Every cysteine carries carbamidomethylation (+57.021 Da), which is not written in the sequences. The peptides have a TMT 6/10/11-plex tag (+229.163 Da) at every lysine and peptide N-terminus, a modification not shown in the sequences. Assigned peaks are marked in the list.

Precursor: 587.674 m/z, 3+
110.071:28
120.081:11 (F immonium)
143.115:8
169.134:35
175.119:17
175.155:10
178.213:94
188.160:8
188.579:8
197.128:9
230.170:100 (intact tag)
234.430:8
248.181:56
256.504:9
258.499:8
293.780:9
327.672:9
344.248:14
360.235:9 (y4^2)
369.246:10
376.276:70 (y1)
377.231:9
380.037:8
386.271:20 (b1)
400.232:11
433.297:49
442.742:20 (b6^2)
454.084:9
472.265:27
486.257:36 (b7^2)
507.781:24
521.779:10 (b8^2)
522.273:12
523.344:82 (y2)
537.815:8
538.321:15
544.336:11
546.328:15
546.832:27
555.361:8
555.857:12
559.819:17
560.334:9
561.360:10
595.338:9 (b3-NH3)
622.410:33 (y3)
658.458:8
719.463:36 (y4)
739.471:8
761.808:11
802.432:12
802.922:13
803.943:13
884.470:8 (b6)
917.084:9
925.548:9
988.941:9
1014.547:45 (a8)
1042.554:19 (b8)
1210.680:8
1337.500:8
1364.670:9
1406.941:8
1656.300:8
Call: RPESQGSAPVFK
Probability: 99%
PTMs: only the fixed ones; Matched intensity: 40%; Backbone bonds with an ion: 7 of 11; Taxon: Mus musculus; Measured neutral mass: 1760.000 Da; Stretches of unproven order: P2-G6

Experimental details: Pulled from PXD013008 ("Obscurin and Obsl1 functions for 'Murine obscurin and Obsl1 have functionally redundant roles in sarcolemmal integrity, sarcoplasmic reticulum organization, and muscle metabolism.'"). The sample comes from Mus musculus. The study asks what unique and redundant roles obscurin and its homolog Obsl1 play in skeletal muscle, using obscurin knockout, muscle-specific Obsl1 knockout and double knockout mice. Tibialis anterior and soleus muscle proteomes were compared between control and knockout genotypes using isobaric labelling with all genotypes multiplexed in one set per muscle. enzyme=trypsin. Mass spectrometer LTQ Orbitrap Elite, fragmentation HCD.